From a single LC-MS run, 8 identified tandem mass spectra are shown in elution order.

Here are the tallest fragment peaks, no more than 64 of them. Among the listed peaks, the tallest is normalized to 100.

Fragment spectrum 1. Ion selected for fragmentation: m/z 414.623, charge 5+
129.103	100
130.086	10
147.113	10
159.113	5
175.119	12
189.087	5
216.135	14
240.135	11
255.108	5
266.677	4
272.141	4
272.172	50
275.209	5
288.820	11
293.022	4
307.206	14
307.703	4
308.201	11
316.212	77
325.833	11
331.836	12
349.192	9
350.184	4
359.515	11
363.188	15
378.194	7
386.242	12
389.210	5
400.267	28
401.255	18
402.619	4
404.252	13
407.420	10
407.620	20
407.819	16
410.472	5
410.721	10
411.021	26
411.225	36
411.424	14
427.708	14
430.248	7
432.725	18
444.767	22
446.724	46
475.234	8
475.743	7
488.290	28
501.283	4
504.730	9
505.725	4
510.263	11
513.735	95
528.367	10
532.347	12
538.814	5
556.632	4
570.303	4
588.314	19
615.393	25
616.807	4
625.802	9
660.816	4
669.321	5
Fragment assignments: 175.119 is y1, 255.108 is b2-NH3, 272.172 is y2, 308.201 is y5++, 331.836 is b8+++, 378.194 is b6++, 400.267 is y3, 401.255 is y7++, 411.021 is parent-H2O^5, 411.225 is parent-NH3^5, 411.424 is parent-NH3^5 isotope, 444.767 is y8++, 446.724 is b7++, 488.290 is y9++, 528.367 is y4, 538.814 is y10++, 615.393 is y5, 625.802 is b11-H2O++, 669.321 is b12-H2O++
Rank 1: DRPTREHTTSSSVSKKPR
How sure: almost certain, 99%
Alternatives: none close
Share of listed intensity explained: 36% | Bond coverage: 11 of 17 | Protein match: Spliceosome-associated protein CWC15 homolog (Cwc15, Q9JHS9)

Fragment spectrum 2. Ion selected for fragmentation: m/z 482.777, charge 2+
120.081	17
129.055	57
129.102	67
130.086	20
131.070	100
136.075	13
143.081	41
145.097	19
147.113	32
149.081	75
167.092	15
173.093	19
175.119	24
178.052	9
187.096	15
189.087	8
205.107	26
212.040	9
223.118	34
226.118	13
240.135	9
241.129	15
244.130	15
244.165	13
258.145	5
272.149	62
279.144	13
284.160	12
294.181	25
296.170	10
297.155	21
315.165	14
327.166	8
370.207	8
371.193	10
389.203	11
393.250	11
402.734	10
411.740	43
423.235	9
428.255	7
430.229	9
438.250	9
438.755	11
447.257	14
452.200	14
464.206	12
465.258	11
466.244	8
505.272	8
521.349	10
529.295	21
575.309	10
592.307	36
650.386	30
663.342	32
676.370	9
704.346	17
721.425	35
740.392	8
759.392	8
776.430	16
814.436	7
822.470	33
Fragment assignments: 120.081 is Imm-F, 129.102 is y1-H2O, 130.086 is y1-NH3, 147.113 is y1, 226.118 is b2-H2O, 244.130 is b2, 315.165 is y3-H2O, 721.425 is y6
Rank 1: KDIFKADK
How sure: highly likely, 85%
Alternatives: none close
Share of listed intensity explained: 16% | Bond coverage: 2 of 7 | Protein match: Cation-independent mannose-6-phosphate receptor (Igf2r, Q07113)

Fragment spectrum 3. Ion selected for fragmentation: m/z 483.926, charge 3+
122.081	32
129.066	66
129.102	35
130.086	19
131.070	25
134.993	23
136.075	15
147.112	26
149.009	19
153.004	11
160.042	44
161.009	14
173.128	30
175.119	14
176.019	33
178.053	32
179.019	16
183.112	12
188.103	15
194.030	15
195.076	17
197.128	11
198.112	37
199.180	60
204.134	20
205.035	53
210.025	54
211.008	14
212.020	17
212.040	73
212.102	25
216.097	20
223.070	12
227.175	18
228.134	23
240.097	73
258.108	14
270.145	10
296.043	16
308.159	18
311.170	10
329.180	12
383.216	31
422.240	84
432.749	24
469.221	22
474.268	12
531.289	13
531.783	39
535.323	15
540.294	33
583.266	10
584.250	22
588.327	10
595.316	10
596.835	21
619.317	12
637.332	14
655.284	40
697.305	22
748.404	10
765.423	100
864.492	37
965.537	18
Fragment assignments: 129.102 is y1-H2O, 130.086 is y1-NH3, 136.075 is Imm-Y, 147.112 is y1, 240.097 is b2-H2O, 258.108 is b2, 311.170 is internal-LNT-H2O, 329.180 is internal-LNT, 383.216 is y6++, 432.749 is y7++, 474.268 is y8-H2O++, 531.289 is y9-H2O++, 531.783 is y9-NH3++, 540.294 is y9++, 588.327 is y10-NH3++, 595.316 is y4, 596.835 is y10++, 765.423 is y6, 864.492 is y7, 965.537 is y8
Rank 1: EQLNTVGLRYEK
How sure: almost certain, 99%
Alternatives: none close
Share of listed intensity explained: 32% | Bond coverage: 7 of 11 | Protein match: Serine/threonine-protein kinase TBK1 (Tbk1, Q9WUN2)

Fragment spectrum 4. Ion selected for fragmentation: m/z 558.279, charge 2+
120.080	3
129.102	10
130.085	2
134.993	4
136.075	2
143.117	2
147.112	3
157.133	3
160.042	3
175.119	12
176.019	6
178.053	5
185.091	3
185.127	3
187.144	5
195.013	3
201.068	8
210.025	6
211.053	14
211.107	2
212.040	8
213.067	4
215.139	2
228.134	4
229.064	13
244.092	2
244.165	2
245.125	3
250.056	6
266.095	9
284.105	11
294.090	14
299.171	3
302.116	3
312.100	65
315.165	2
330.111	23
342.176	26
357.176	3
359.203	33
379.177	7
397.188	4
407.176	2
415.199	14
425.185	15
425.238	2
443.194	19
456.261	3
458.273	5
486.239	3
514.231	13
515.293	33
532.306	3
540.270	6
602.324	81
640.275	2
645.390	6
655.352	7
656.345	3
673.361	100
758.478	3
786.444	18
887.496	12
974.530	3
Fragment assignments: 175.119 is y1, 228.134 is internal-AGV, 245.125 is y2-NH3, 315.165 is internal-SAGV, 342.176 is y3-NH3, 359.203 is y3, 425.185 is b4-H2O, 443.194 is b4, 458.273 is y4, 515.293 is y5, 640.275 is b7-H2O, 655.352 is y7-H2O, 673.361 is y7
Rank 1: GDNRSAGVPSR
How sure: highly likely, 95%
Alternatives: none close
Share of listed intensity explained: 37% | Bond coverage: 5 of 10 | Protein match: Polypyrimidine tract-binding protein 1 (Ptbp1, P17225)

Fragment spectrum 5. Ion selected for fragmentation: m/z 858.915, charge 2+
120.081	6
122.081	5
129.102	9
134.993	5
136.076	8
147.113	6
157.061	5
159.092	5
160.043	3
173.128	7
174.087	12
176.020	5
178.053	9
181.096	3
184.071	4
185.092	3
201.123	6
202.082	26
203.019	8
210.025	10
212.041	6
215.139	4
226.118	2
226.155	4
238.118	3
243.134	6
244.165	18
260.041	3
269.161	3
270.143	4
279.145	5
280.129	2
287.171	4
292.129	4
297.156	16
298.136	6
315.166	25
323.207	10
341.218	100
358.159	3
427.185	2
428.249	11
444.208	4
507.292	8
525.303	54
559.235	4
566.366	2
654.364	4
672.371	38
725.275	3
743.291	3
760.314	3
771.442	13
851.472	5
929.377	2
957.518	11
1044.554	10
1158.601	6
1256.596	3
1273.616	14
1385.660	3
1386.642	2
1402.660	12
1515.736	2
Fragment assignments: 120.081 is Imm-F, 129.102 is y1-H2O, 147.113 is y1, 159.092 is Imm-W, 173.128 is internal-SL-CO, 174.087 is a2, 184.071 is b2-H2O, 185.092 is internal-PS, 201.123 is internal-SL, 202.082 is b2, 215.139 is internal-LE-CO, 226.155 is y2-H2O, 243.134 is internal-LE, 244.165 is y2, 287.171 is a3, 297.156 is b3-H2O, 298.136 is b3-NH3, 315.166 is b3, 323.207 is y3-H2O, 341.218 is y3, 358.159 is internal-LED, 427.185 is b4-NH3, 428.249 is y4, 444.208 is b4, 507.292 is y5-H2O, 525.303 is y5, 559.235 is b5, 654.364 is y6-H2O, 672.371 is y6, 743.291 is b7-NH3, 760.314 is b7, 771.442 is y7, 957.518 is y8, 1044.554 is y9, 1158.601 is y10, 1256.596 is y11-NH3, 1273.616 is y11, 1402.660 is y12, 1515.736 is y13
Rank 1: NSLEDNSWVFPSPPK
How sure: almost certain, 99%
Alternatives: none close
Share of listed intensity explained: 81% | Bond coverage: 13 of 14 | Protein match: 5-azacytidine-induced protein 2 (Azi2, Q9QYP6)

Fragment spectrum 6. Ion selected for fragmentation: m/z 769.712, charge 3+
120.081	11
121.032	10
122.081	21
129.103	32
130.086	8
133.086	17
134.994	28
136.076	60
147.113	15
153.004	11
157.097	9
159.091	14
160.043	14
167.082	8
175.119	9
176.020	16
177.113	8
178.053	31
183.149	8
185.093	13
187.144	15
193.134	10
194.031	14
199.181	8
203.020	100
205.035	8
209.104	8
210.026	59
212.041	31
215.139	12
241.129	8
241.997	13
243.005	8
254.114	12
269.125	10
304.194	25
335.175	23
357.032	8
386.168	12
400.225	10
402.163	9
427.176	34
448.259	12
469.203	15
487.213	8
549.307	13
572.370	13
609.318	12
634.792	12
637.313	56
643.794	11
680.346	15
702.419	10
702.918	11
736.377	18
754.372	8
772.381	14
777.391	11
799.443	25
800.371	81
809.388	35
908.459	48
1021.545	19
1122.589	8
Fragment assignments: 129.103 is y1-H2O, 130.086 is y1-NH3, 136.076 is Imm-Y, 147.113 is y1, 209.104 is b2, 335.175 is y3, 386.168 is internal-PSSN, 427.176 is b4, 448.259 is y4, 487.213 is internal-PSSNT, 549.307 is y5, 609.318 is a6, 634.792 is b12-H2O++, 637.313 is b6, 643.794 is b12++, 680.346 is y6, 736.377 is b7-CH4SO, 754.372 is y14++, 772.381 is a7, 800.371 is b7, 809.388 is y7, 908.459 is y8, 1021.545 is y9, 1122.589 is y10
Rank 1: HAM(+15.99)APIYPSSNTLVEMTLGMK
How sure: almost certain, 99%
Alternatives: none close
Share of listed intensity explained: 46% | Bond coverage: 13 of 20 | Protein match: Serine/threonine-protein kinase TBK1 (Tbk1, Q9WUN2)

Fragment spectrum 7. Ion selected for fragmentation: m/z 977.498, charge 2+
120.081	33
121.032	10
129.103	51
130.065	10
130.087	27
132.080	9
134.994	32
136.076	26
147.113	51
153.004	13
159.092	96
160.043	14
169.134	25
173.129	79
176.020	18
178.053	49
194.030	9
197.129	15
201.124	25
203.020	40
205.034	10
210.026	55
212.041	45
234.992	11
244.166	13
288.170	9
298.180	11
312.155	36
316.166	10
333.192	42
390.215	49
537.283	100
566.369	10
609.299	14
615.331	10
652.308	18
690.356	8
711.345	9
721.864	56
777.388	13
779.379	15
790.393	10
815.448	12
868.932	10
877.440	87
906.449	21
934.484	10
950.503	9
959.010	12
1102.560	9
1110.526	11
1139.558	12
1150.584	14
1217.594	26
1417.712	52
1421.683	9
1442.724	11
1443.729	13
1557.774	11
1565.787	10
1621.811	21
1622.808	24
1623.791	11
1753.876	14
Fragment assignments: 120.081 is Imm-F, 129.103 is y1-H2O, 130.087 is y1-NH3, 136.076 is Imm-Y, 147.113 is y1, 159.092 is Imm-W, 169.134 is internal-PV-CO, 173.129 is a2, 197.129 is internal-PV, 201.124 is b2, 298.180 is b3, 312.155 is internal-PVD, 316.166 is y2-NH3, 333.192 is y2, 390.215 is y3, 537.283 is y4, 615.331 is internal-PVDFR, 652.308 is y5, 721.864 is y11++, 779.379 is y12++, 815.448 is b7, 868.932 is y14-NH3++, 877.440 is y14++, 1139.558 is y9, 1417.712 is b12, 1442.724 is y11, 1443.729 is y11 isotope, 1621.811 is b14, 1622.808 is b14 isotope, 1753.876 is y14
Rank 1: SLPVDFRYPNLDFGWK
How sure: almost certain, 99%
Alternatives: none close
Share of listed intensity explained: 64% | Bond coverage: 10 of 15 | Protein match: Endoribonuclease Dicer (Dicer1, Q8R418)

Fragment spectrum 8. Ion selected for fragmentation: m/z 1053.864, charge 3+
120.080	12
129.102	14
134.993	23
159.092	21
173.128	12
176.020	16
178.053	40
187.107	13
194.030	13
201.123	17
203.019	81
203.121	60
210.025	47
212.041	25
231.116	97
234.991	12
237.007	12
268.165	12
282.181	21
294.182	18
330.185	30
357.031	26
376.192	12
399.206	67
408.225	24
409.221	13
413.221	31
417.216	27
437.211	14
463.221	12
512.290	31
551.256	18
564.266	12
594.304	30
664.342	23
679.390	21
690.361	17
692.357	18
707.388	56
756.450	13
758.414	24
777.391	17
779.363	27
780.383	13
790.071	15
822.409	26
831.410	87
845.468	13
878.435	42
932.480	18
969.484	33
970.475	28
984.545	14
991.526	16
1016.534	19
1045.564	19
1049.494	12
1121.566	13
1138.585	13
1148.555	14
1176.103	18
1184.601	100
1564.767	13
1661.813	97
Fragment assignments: 120.080 is Imm-F, 129.102 is y1-H2O, 159.092 is Imm-W, 173.128 is internal-SI-CO, 187.107 is internal-VS, 201.123 is internal-SI, 203.121 is a2, 231.116 is b2, 294.182 is internal-PPV, 330.185 is b3, 399.206 is b4-H2O, 408.225 is internal-PPVN, 417.216 is b4, 463.221 is internal-SIFD, 512.290 is b5-H2O, 564.266 is y5, 594.304 is internal-PPVNW, 692.357 is y6, 707.388 is internal-PPVNWL, 822.409 is y15-H2O++, 831.410 is y15++, 1049.494 is y9, 1148.555 is y10, 1184.601 is y21++, 1564.767 is y14, 1661.813 is y15
Rank 1: MVVSIFDPPVNWLPPGYVVNQDKSNSEK
How sure: highly likely, 90%
Alternatives: none close
Share of listed intensity explained: 53% | Bond coverage: 10 of 27 | Protein match: Endoribonuclease Dicer (Dicer1, Q8R418)

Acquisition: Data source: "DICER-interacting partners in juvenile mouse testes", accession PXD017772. Derived from Mus musculus. The study asks which proteins interact with the endonuclease DICER in male germ cells, as part of work on DICER's role in processing pericentric major satellite repeat transcripts during spermatogenesis. DICER was immunoprecipitated from juvenile mouse testis lysate in two replicates and compared with a rabbit IgG control immunoprecipitation. Anti-DICER or rabbit IgG immunoprecipitation from 17–18 dpp testis lysate, on-bead trypsin digestion; Easy-nLC1200 C18 nanoLC, 30 min gradient, Q Exactive HF-X data-dependent HCD top10; Mascot/Proteome Discoverer search. Sample details: material: testis lysate; time: 17-18 days postpartum; treatment: anti-DICER immunoprecipitation; extract: immunoprecipitate, on-bead trypsin digest. The digesting enzyme was trypsin. Fragmentation: HCD; instrument: Q Exactive HF-X.